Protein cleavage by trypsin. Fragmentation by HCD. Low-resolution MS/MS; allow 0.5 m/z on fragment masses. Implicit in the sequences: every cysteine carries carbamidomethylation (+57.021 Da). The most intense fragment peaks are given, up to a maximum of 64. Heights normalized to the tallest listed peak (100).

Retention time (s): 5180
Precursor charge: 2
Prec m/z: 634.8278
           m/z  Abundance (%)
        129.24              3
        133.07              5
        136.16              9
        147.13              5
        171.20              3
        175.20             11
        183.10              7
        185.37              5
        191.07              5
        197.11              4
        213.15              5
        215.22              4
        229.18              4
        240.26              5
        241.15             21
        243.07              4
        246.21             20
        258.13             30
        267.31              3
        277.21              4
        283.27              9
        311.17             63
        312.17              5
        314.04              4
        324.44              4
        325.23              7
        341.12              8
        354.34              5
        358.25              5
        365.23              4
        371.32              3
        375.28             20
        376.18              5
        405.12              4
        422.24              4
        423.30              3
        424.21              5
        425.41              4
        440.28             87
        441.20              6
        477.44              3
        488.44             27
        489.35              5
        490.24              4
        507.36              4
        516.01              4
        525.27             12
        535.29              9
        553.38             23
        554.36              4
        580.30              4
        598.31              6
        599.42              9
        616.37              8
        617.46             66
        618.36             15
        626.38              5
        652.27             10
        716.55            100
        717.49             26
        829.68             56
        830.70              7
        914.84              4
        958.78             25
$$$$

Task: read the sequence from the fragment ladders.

The precursor has m/z 634.8278 and charge 2+, which gives a neutral mass of 1267.641 Da.

y ions read from the C-terminal end; the starting point is water plus a proton (19.018):
y1 175.20: +156.18 = R
y2 246.21: +71.01 = A
y3 375.28: +129.07 = E
y4 488.44: +113.16 = L/I
y5 617.46: +129.02 = E
y6 716.55: +99.09 = V
y7 829.68: +113.13 = L/I
y8 958.78: +129.10 = E
Final y -> MH+: 309.87 = a mass that would fit F + Y, or M(+15.99) + Y

b-ion series, N-terminus onward, starting at 1.007 (a proton):
b(n) 183.10: +182.09 = a gap that this step does not resolve
b(n) 311.17: +128.07 = K/Q
b(n) 440.28: +129.11 = E
b(n) 553.38: +113.10 = L/I
b(n) 652.27: +98.89 = V

Combined: {182.09}(K/Q)ELVELEAR. These steps give only the mass of each gap. I and L are not distinguished.

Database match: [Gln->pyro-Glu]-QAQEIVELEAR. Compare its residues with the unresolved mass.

[Gln->pyro-Glu]-QA weighs 182.069, for the gap of 182.09.
Total: 1267.641 Da calculated, 1267.641 Da from the precursor.

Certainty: 0.99
Assignments: 175.20 y1+; 183.10 b2+; 229.18 y2-NH3+; 246.21 y2+; 283.27 a3+; 311.17 b3+; 358.25 y3-NH3+; 375.28 y3+; 376.18 y3+ isotope; 422.24 b4-H2O+; 440.28 b4+; 441.20 b4+ isotope; 488.44 y4+; 489.35 y4+ isotope; 525.27 a5+; 535.29 b5-H2O+; 553.38 b5+; 554.36 b5+ isotope; 599.42 y5-H2O+; 617.46 y5+; 618.36 y5+ isotope; 652.27 b6+; 716.55 y6+; 717.49 y6+ isotope; 829.68 y7+; 830.70 y7+ isotope; 958.78 y8+